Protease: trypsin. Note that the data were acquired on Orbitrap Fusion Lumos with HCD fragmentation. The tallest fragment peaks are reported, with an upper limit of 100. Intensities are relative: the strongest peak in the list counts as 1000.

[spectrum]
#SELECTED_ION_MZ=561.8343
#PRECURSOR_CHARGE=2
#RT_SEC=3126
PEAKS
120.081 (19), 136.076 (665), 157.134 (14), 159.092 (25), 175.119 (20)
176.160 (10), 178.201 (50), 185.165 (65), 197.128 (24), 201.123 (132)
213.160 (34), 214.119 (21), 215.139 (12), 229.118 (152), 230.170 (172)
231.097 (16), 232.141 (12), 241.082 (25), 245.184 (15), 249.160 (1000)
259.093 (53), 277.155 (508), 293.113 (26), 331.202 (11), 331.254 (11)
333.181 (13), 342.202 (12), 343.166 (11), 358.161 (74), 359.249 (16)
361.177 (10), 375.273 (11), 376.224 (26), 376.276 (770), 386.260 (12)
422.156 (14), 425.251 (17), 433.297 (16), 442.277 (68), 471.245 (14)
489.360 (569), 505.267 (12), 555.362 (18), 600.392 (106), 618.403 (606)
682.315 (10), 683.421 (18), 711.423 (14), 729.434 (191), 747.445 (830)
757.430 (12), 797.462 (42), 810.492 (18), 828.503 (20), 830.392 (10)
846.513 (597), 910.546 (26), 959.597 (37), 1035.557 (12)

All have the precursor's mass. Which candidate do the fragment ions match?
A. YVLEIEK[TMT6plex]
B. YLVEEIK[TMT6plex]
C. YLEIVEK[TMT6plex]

(B)

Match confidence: secure, 99%
Matched peaks:
- 376.28: y1 +K[TMT6plex]
- 489.36: y2 +I
- 618.40: y3 +E
- 747.45: y4 +E
- 846.51: y5 +V
- 959.60: y6 +L
- 277.16: b2 +YL
- 376.22: b3 +V
- 505.27: b4 +E
- 359.25: y1-NH3
- 600.39: y3-H2O
- 729.43: y4-H2O
- 828.50: y5-H2O
- 249.16: a2
- 185.17: int(LV-CO)
- 201.12: int(VE-CO)
- 213.16: int(LV)
- 229.12: int(VE)
- 231.10: int(EE-CO)
- 241.08: int(EE-H2O)
- 259.09: int(EE)
- 342.20: int(LVE)
- 358.16: int(VEE)
- 471.25: int(LVEE)
- 136.08: immonium Y
- 230.17: whole tag